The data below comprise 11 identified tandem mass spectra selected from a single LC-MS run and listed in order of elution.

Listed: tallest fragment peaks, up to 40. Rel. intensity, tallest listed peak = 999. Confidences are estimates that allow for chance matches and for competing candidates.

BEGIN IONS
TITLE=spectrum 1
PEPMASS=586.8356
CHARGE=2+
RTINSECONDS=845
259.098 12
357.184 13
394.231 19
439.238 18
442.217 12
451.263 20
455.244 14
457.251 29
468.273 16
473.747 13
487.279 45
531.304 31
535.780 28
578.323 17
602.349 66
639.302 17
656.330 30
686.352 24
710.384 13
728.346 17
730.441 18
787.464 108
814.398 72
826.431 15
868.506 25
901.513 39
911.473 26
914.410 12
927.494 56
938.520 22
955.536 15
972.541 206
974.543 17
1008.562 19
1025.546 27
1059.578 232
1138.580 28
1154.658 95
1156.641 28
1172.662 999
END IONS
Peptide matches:
1. LSANGKDQIVK (99%)
Error: +0.5 ppm | Bond coverage: 9 of 10
Fragment ions:
1172.66 → precursor+
1059.58 → y10+
972.54 → y9+
787.46 → y7+
814.40 → b8+
602.35 → y5+
927.49 → b9+
901.51 → y8+
686.35 → b7+
451.26 → y8++
394.23 → y7++
1008.56 → b10-H2O+
730.44 → y6+
578.32 → precursor-NH3++
955.54 → y9-NH3+
455.24 → b9-H2O++

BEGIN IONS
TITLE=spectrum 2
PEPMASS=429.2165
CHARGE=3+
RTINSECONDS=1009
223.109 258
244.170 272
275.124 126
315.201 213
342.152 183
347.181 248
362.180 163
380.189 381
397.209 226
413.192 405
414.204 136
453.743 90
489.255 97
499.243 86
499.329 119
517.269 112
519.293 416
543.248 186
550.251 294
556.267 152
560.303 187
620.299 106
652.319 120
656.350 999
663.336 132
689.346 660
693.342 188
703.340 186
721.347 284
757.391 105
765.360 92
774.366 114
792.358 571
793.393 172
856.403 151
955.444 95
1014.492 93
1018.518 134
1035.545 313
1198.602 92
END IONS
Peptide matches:
1. SYELHHGFAPK (99%)
Error: +2.0 ppm | Bond coverage: 8 of 10
Fragment ions:
656.35 → y6+
519.29 → y5+
413.19 → internal HGFA
1035.55 → y9+
244.17 → y2+
223.11 → a2+
397.21 → y7++
315.20 → y3+
1018.52 → y9-NH3+
1198.60 → y10+
453.74 → y8++

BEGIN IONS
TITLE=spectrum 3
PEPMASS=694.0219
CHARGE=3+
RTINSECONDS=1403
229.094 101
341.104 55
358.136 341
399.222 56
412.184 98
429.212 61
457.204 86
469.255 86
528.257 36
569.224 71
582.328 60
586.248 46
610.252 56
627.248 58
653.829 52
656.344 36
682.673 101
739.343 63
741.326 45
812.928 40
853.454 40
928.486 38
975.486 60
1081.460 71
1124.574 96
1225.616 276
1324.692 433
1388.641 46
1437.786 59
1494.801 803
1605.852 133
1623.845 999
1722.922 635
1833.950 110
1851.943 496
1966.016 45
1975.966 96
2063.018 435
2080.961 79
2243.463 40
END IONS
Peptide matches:
1. NNEVEGIVTQNGDKIHANK (99%)
Error: +4.5 ppm | Bond coverage: 11 of 18
Fragment ions:
1623.85 → y15+
1494.80 → y14+
1722.92 → y16+
1851.94 → y17+
1324.69 → y12+
358.14 → b3+
1225.62 → y11+
1605.85 → y15-H2O+
1833.95 → y17-H2O+
229.09 → b2+
1124.57 → y10+
469.26 → y4+
457.20 → b4+
569.22 → b5-NH3+
429.21 → a4+
582.33 → y5+
1437.79 → y13+
399.22 → internal VEGI
341.10 → b3-NH3+
586.25 → b5+
1966.02 → y18+
853.45 → y16-NH3++

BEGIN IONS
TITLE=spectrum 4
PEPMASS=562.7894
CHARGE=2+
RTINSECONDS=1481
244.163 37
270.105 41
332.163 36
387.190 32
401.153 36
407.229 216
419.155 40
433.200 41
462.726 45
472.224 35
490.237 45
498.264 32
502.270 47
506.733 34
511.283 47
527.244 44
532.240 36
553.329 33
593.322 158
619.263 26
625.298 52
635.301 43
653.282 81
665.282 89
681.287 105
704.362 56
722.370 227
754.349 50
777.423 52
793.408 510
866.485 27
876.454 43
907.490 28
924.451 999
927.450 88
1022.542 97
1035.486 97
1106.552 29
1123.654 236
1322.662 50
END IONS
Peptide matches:
1. TVMAESVYPK (99%)
Error: +5.2 ppm | Bond coverage: 6 of 9
Fragment ions:
924.45 → y8+
793.41 → y7+
722.37 → y6+
407.23 → y3+
593.32 → y5+
704.36 → y6-H2O+
462.73 → y8++
419.16 → internal MAES
244.16 → y2+
532.24 → b5+
332.16 → b3+

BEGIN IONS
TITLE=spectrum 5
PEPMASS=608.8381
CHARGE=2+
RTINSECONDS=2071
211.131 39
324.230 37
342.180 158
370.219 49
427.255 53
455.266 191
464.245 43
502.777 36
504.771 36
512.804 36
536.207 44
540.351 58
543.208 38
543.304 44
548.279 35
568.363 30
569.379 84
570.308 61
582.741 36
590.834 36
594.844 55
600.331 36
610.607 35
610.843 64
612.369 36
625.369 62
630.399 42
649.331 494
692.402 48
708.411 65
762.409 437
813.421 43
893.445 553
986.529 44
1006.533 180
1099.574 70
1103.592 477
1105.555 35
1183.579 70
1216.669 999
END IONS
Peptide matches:
1. IPIMIGGATTSR (99%)
Error: -2.4 ppm | Bond coverage: 7 of 11
Fragment ions:
1216.67 → precursor+
893.45 → y9+
649.33 → y7+
1103.59 → y11+
762.41 → y8+
455.27 → b4+
1006.53 → y10+
625.37 → b6+
464.25 → y4+
324.23 → b3+
600.33 → precursor-NH3++
568.36 → b5+

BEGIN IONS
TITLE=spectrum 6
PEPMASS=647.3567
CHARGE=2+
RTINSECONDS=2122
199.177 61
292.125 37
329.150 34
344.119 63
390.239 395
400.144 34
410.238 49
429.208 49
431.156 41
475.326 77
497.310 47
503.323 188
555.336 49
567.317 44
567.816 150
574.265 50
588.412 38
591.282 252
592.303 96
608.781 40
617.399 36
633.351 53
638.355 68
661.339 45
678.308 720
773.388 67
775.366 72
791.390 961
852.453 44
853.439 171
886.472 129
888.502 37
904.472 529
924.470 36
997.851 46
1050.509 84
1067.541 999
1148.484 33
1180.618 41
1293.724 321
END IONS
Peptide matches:
1. ILYLISNNDTK (99%)
Error: +1.0 ppm | Bond coverage: 6 of 10
Fragment ions:
1067.54 → y9+
791.39 → y7+
678.31 → y6+
904.47 → y8+
390.24 → b3+
591.28 → y5+
503.32 → b4+
886.47 → y8-H2O+
1050.51 → y9-NH3+
475.33 → a4+
638.36 → precursor-H2O++
773.39 → y7-H2O+
344.12 → internal NND
199.18 → a2+
429.21 → internal ISNN
431.16 → internal SNND
1180.62 → y10+

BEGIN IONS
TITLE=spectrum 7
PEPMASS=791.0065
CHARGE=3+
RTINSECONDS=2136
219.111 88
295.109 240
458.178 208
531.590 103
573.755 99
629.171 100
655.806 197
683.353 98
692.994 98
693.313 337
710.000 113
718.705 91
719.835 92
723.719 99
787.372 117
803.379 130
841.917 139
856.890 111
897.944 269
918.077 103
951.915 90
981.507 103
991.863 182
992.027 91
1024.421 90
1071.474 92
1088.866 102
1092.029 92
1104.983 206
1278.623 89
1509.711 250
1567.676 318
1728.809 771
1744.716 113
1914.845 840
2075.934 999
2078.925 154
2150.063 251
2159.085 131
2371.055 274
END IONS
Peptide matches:
1. YMYWSMAQQLTHHTSNGC(+57.02)R (90%)
Error: -4.9 ppm | Bond coverage: 5 of 18
Fragment ions:
1509.71 → y13+
295.11 → b2+
458.18 → b3+
655.81 → y11++
719.84 → y12++

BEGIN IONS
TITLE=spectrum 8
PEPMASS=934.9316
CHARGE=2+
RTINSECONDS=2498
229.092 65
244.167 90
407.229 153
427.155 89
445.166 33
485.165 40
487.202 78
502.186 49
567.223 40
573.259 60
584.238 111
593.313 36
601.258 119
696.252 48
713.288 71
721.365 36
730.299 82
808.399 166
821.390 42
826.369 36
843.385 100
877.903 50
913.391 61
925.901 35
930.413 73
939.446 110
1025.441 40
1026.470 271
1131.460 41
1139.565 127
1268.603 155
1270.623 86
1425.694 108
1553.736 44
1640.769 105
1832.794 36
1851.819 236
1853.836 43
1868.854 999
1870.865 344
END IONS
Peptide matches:
1. NNSEGVELSMSQWYPK (99%)
Error: +4.1 ppm | Bond coverage: 14 of 15
Fragment ions:
1868.85 → precursor+
1026.47 → y8+
808.40 → y6+
1268.60 → y10+
407.23 → y3+
1139.57 → y9+
601.26 → b6+
584.24 → b6-NH3+
939.45 → y7+
1640.77 → y14+
843.39 → b8+
244.17 → y2+
427.16 → b4-H2O+
730.30 → b7+
930.41 → b9+
229.09 → b2+
913.39 → b9-NH3+
573.26 → a6+
877.90 → y15++
502.19 → b5+
1553.74 → y13+
1131.46 → b11-NH3+
485.17 → b5-NH3+
593.31 → y4+
826.37 → b8-NH3+
721.37 → y5+
445.17 → b4+

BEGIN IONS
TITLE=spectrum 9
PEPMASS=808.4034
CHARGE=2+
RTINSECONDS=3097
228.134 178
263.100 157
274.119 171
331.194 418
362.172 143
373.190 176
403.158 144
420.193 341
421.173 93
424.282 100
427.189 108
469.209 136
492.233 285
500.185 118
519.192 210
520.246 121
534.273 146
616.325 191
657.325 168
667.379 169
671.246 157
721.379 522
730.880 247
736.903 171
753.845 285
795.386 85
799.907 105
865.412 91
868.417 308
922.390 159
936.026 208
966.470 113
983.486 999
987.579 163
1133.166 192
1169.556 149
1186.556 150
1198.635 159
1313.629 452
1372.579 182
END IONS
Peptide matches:
1. VGFDTIDFGSFVSPK (90%)
Error: -0.4 ppm | Bond coverage: 5 of 14
Fragment ions:
983.49 → y9+
721.38 → y7+
331.19 → y3+
1186.56 → b11+
520.25 → b5+
966.47 → y9-NH3+
421.17 → internal GFDT

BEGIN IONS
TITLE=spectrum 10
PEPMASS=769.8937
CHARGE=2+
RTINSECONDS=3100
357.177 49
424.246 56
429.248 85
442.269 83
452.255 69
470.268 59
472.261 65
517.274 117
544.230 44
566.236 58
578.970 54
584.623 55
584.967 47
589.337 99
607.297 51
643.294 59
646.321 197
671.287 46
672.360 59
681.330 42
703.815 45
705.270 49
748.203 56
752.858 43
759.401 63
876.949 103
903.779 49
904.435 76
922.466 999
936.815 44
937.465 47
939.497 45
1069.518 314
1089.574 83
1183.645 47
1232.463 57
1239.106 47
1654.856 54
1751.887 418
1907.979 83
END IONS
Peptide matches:
1. EINLFYIEDNLR (99%)
Error: -3.1 ppm | Bond coverage: 6 of 11
Fragment ions:
922.47 → y7+
646.32 → y5+
517.27 → y4+
442.27 → a4+
452.26 → b4-H2O+
759.40 → y6+
470.27 → b4+
357.18 → b3+

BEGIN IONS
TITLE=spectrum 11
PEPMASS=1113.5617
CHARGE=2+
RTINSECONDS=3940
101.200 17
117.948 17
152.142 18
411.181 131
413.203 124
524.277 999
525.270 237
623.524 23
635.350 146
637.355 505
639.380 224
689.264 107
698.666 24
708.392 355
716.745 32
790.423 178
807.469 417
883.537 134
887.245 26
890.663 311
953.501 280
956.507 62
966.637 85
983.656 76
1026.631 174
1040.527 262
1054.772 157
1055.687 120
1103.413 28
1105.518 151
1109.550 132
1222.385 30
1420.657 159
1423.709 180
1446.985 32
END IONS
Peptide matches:
1. (-17.03)-QLADLLAVYESSYNLTDSLK (90%)
Error: -0.7 ppm | Bond coverage: 8 of 19
Fragment ions:
524.28 → b5+
637.36 → b6+
807.47 → b8+
708.39 → b7+
953.50 → y8+
1040.53 → y9+
790.42 → y7+
1109.55 → y10-H2O+
411.18 → b4+

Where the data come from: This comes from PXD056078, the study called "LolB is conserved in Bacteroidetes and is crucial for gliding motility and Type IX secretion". Organism(s): Flavobacterium johnsoniae. Enzyme used for proteolysis: trypsin. Acquisition was done on timsTOF Pro.